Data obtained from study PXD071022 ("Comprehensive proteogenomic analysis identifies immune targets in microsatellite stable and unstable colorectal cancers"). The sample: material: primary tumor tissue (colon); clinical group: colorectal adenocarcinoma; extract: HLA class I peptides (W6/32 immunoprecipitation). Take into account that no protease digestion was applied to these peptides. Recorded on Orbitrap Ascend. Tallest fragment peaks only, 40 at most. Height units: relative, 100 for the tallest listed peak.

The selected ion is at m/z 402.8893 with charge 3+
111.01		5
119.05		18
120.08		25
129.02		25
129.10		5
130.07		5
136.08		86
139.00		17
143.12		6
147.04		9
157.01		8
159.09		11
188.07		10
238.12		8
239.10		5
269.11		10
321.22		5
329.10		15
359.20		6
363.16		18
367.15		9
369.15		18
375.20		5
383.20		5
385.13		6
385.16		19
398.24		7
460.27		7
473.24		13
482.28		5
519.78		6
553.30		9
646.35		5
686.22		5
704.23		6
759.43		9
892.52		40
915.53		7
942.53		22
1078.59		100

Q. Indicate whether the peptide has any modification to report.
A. Nope.

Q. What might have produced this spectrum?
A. GAYRLWVRW [firm]

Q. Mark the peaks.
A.
136.08: imm(Y)
159.09: imm(W)
460.27: y3
646.35: y4
759.43: y5
915.53: y6
1078.59: y7

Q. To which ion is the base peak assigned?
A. The peak at m/z 1078.59 belongs to y7, i.e. the last 7 residues (YRLWVRW), charge 1+.

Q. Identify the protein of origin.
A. Membrane-associated progesterone receptor component 2 (PGRMC2, O15173), residues 67 to 75.

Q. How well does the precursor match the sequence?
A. Expected m/z 402.8892; deviation +0.2 ppm.